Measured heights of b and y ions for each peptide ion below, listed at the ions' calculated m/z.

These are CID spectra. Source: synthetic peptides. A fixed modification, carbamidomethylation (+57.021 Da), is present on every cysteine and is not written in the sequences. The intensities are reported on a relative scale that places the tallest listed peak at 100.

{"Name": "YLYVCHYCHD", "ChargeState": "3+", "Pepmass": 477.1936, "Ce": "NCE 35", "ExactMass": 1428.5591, "mz_array": [136.06, 271.10, 277.15, 366.13, 418.69, 431.13, 440.22, 446.15, 495.68, 500.22, 539.29, 577.21, 580.24, 594.20, 633.76, 648.77, 699.32, 731.26, 836.38, 891.29, 990.36, 1153.42], "intensity_array": [1, 1, 9, 1, 1, 1, 1, 2, 6, 1, 1, 100, 1, 1, 11, 1, 1, 1, 1, 1, 1, 1], "ann": ["y2^2", "y2", "b2", "y5^2", "b6^2", "y3", "b3", "y6^2", "y7^2", "b7^2", "b4", "y8^2", "b8^2", "y4", "y9^2", "b9^2", "b5", "y5", "b6", "y6", "y7", "y8"]}

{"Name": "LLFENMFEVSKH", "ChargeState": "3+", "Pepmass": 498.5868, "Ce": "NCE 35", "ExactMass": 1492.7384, "mz_array": [156.08, 186.11, 227.18, 235.64, 284.17, 300.16, 371.20, 374.24, 439.22, 470.27, 503.29, 560.76, 599.31, 617.33, 634.29, 690.83, 746.38, 748.37, 877.42, 895.44, 991.47, 1024.48, 1123.55, 1210.58], "intensity_array": [3, 1, 10, 1, 1, 1, 1, 1, 1, 2, 1, 7, 1, 1, 100, 16, 1, 1, 1, 1, 1, 1, 1, 1], "ann": ["y1", "y3^2", "b2", "y4^2", "y2", "y5^2", "y3", "b3", "y7^2", "y4", "b4", "y9^2", "y5", "b5", "y10^2", "y11^2", "y6", "b6", "y7", "b7", "y8", "b8", "b9", "b10"]}

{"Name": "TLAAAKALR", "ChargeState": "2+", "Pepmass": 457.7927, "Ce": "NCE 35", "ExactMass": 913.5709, "mz_array": [175.12, 215.14, 244.17, 279.69, 286.18, 288.20, 314.19, 315.21, 350.73, 357.21, 359.24, 407.27, 428.25, 487.34, 556.35, 558.37, 627.38, 629.41, 700.45, 740.47, 813.53], "intensity_array": [3, 19, 1, 4, 13, 3, 1, 10, 100, 5, 15, 15, 4, 18, 1, 25, 2, 30, 68, 3, 1], "ann": ["y1", "b2", "y4^2", "y5^2", "b3", "y2", "b7^2", "y6^2", "y7^2", "b4", "y3", "y8^2", "b5", "y4", "b6", "y5", "b7", "y6", "y7", "b8", "y8"]}

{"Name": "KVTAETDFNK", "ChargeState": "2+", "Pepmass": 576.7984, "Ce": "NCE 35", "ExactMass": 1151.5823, "mz_array": [228.17, 261.16, 265.15, 329.22, 373.19, 377.17, 400.26, 408.22, 446.72, 463.22, 503.75, 512.75, 523.25, 529.30, 624.30, 630.35, 745.37, 753.34, 824.38, 892.44, 925.43, 1006.48, 1024.49], "intensity_array": [8, 4, 1, 2, 3, 1, 3, 37, 1, 1, 1, 2, 5, 9, 16, 3, 42, 13, 19, 9, 100, 11, 55], "ann": ["b2", "y2", "b5^2", "b3", "b7^2", "y6^2", "b4", "y3", "b8^2", "y8^2", "b9^2", "y9^2", "y4", "b5", "y5", "b6", "b7", "y6", "y7", "b8", "y8", "b9", "y9"]}

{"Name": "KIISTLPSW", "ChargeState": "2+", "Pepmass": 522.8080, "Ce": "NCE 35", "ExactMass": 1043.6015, "mz_array": [205.10, 242.19, 272.18, 292.13, 355.27, 377.25, 389.18, 420.76, 442.30, 502.27, 543.35, 603.31, 656.43, 690.35, 753.49, 803.43, 840.52, 916.51], "intensity_array": [7, 2, 1, 5, 18, 1, 93, 1, 4, 21, 18, 3, 100, 19, 4, 4, 17, 1], "ann": ["y1", "b2", "b5^2", "y2", "b3", "b7^2", "y3", "b8^2", "b4", "y4", "b5", "y5", "b6", "y6", "b7", "y7", "b8", "y8"]}

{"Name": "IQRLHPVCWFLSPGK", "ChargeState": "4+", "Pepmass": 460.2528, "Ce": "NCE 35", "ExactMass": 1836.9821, "mz_array": [147.11, 151.10, 194.61, 204.13, 242.15, 249.15, 251.16, 256.17, 282.18, 301.19, 324.69, 324.70, 335.52, 373.23, 388.22, 397.55, 417.73, 422.76, 443.23, 446.57, 484.26, 501.30, 511.34, 513.27, 545.63, 564.63, 575.64, 595.80, 595.82, 648.37, 648.39, 664.33, 669.35, 725.89, 745.45, 769.41, 834.45, 844.52, 846.45], "intensity_array": [2, 1, 3, 2, 2, 1, 8, 1, 1, 15, 5, 5, 1, 1, 77, 28, 6, 5, 17, 38, 34, 100, 6, 23, 2, 2, 28, 53, 53, 7, 7, 1, 84, 13, 1, 2, 1, 1, 1], "ann": ["y1", "y3^2", "y4^2", "y2", "b2", "b6^3", "y5^2", "b4^2", "b7^3", "y3", "y6^2", "b5^2", "b8^3", "b6^2", "y4", "b9^3", "y7^2", "b7^2", "y11^3", "b10^3", "b11^3", "y5", "b4", "b12^3", "b13^3", "b14^3", "y14^3", "y10^2", "b9^2", "y6", "b5", "y11^2", "b10^2", "b11^2", "b6", "b12^2", "y7", "b7", "b14^2"]}

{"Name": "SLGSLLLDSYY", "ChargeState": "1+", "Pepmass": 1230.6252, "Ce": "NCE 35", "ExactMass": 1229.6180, "mz_array": [345.14, 345.18, 432.18, 458.26, 547.20, 571.34, 660.29, 684.43, 773.37, 799.46, 886.46, 886.49, 973.49, 1030.51, 1049.55, 1143.59], "intensity_array": [1, 1, 1, 4, 2, 13, 11, 25, 21, 47, 47, 47, 2, 12, 100, 1], "ann": ["y2", "b4", "y3", "b5", "y4", "b6", "y5", "b7", "y6", "b8", "y7", "b9", "y8", "y9", "b10", "y10"]}

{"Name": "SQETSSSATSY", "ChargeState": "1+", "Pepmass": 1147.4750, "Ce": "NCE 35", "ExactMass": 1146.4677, "mz_array": [345.14, 370.16, 446.19, 528.23, 533.22, 615.26, 620.25, 702.29, 707.28, 778.32, 803.34, 879.37, 932.38, 966.40, 1060.44], "intensity_array": [6, 4, 12, 4, 12, 9, 18, 19, 41, 65, 49, 100, 34, 86, 1], "ann": ["b3", "y3", "b4", "y5", "b5", "y6", "b6", "y7", "b7", "b8", "y8", "b9", "y9", "b10", "y10"]}

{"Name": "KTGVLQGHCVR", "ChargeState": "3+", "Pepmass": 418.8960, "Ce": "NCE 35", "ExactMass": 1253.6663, "mz_array": [175.12, 230.15, 250.17, 274.19, 286.14, 314.65, 378.68, 386.24, 411.24, 434.22, 435.22, 484.76, 499.32, 513.27, 540.78, 563.79, 571.28, 627.38, 628.30, 684.40, 756.36, 869.44], "intensity_array": [2, 1, 1, 1, 3, 3, 1, 2, 2, 6, 6, 2, 3, 25, 2, 100, 2, 1, 7, 1, 2, 1], "ann": ["y1", "b2", "b5^2", "y2", "y4^2", "y5^2", "y6^2", "b4", "b8^2", "y3", "y7^2", "y8^2", "b5", "y9^2", "b10^2", "y10^2", "y4", "b6", "y5", "b7", "y6", "y7"]}

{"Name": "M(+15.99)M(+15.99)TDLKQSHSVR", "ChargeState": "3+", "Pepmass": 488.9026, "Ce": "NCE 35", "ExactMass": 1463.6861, "mz_array": [175.12, 181.11, 249.64, 274.19, 293.16, 295.08, 357.19, 361.22, 396.13, 421.24, 440.70, 477.78, 484.21, 498.28, 511.15, 535.29, 552.74, 585.81, 596.26, 624.24, 645.79, 659.33, 713.37, 752.33, 841.46, 880.39, 954.55, 967.42], "intensity_array": [3, 1, 4, 2, 4, 13, 8, 13, 2, 9, 62, 100, 1, 9, 22, 18, 4, 58, 4, 8, 3, 16, 11, 3, 1, 1, 1, 1], "ann": ["y1", "y3^2", "y4^2", "y2", "y5^2", "b2", "y6^2", "y3", "b3", "y7^2", "b7^2", "y8^2", "b8^2", "y4", "b4", "y9^2", "b9^2", "y10^2", "b10^2", "b5", "b11^2", "y11^2", "y6", "b6", "y7", "b7", "y8", "b8"]}